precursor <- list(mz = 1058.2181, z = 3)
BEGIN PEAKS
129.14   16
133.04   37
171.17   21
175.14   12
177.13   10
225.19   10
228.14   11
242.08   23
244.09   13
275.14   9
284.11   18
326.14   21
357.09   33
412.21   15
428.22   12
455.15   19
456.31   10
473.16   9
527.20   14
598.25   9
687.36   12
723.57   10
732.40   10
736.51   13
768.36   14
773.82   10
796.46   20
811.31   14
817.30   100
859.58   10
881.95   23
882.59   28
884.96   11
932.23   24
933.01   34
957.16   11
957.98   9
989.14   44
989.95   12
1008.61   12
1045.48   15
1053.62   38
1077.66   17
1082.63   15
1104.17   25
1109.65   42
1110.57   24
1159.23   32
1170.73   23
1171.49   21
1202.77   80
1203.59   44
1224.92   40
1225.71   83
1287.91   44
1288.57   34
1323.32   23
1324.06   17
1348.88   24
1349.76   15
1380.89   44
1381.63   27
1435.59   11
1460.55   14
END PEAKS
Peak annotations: y22 2+ 1202.77, y24 2+ 1287.91, y26 2+ 1380.89, y20 2+ 1109.65, y21 2+ 1159.23, y25 3+ 882.59, y25 2+ 1323.32, b2 171.17, b3 284.11, y1-H2O 129.14, b4 412.21, b8 768.36, y13 1460.55, b5 527.20, y18 2+ 1008.61, y6-NH3 732.40, b6 598.25, y2 275.14
Possible peptides:
#1 VALQDAGLSVSDIDDVILVGGQTRM(+15.99)PMVQK isolated at M+1 | 90%
Molecular formula: C135H231N37O46S2
Theoretical neutral mass: 3170.6315 Da
Cleavages seen: 11 of 29
Order taken from the database: V1-A2, G7-L8, S11-D12, I13-I17, L18-V28, Q29-K30

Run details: Digested with trypsin. Which instrument and fragmentation? Orbitrap Fusion and HCD. Low-resolution MS/MS; allow 0.5 m/z on fragment masses.